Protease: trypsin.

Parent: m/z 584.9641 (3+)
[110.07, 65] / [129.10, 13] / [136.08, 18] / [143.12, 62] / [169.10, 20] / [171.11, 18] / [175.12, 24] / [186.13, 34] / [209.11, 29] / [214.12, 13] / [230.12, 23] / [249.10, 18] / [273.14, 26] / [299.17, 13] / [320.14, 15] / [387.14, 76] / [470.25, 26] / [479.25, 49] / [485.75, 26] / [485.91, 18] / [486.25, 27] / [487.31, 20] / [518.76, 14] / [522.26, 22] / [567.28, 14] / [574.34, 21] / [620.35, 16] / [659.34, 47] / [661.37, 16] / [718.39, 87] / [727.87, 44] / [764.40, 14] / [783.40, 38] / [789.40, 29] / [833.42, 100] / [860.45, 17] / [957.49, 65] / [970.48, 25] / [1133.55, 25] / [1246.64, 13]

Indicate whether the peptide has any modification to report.
No reportable modification.

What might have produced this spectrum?
AVQHAIYHDGSSGGVVR
Match confidence: 99%

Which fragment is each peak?
110.07 is Imm-H, 136.08 is Imm-Y, 143.12 is a2, 171.11 is b2, 175.12 is y1, 209.11 is int. HA, 214.12 is int. GGV, 299.17 is b3, 485.75 is y10²⁺, 486.25 is y10²⁺ M+1, 487.31 is y5, 567.28 is y11²⁺, 574.34 is y6, 620.35 is b6, 659.34 is y13²⁺, 661.37 is y7, 718.39 is y8, 727.87 is y14²⁺, 833.42 is y9, 970.48 is y10, 1133.55 is y11, 1246.64 is y12

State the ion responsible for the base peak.
m/z 833.42 is assigned as y9, that is, the last 9 residues (DGSSGGVVR), charge 1+.

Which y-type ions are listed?
y1, y5, y6, y7, y8, y9, y10, y11, y12, y13 and y14.

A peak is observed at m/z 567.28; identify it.
What appears at m/z 567.28 is y11²⁺, namely the last 11 residues (YHDGSSGGVVR), charge 2+.